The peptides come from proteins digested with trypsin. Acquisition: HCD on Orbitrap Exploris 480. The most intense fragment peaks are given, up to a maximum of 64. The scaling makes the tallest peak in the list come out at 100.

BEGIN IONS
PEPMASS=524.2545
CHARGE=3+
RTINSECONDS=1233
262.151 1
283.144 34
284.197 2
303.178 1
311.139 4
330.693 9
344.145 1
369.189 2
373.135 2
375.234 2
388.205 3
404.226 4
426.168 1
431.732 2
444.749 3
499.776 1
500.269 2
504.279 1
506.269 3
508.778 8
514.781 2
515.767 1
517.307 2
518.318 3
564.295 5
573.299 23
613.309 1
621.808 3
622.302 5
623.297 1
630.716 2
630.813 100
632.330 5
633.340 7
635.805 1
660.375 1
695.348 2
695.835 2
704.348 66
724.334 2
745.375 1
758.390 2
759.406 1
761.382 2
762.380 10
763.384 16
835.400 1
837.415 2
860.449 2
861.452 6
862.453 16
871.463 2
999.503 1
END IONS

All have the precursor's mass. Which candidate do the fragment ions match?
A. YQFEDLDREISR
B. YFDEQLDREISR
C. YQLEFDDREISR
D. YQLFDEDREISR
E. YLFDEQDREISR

Answer: B
For the b and y ions, the match counts are 8 for A, 13 for B, 7 for C, 7 for D and 7 for E.

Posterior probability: 99%
Fragment annotation: y(2) = 262.151 | a(2) = 283.144 | b(2) = 311.139 | y(5)^2+ = 330.693 | internal DEQ = 373.135 | y(3) = 375.234 | y(6)^2+ = 388.205 | b(3) = 426.168 | y(7)^2+ = 444.749 | y(8)-H2O^2+ = 499.776 | y(8)-NH3^2+ = 500.269 | y(4) = 504.279 | y(8)^2+ = 508.778 | y(9)-H2O^2+ = 564.295 | y(9)^2+ = 573.299 | y(10)-H2O^2+ = 621.808 | y(10)-NH3^2+ = 622.302 | y(10)^2+ = 630.813 | y(5) = 660.375 | y(11)-H2O^2+ = 695.348 | y(11)-NH3^2+ = 695.835 | y(11)^2+ = 704.348 | y(7)-NH3 = 871.463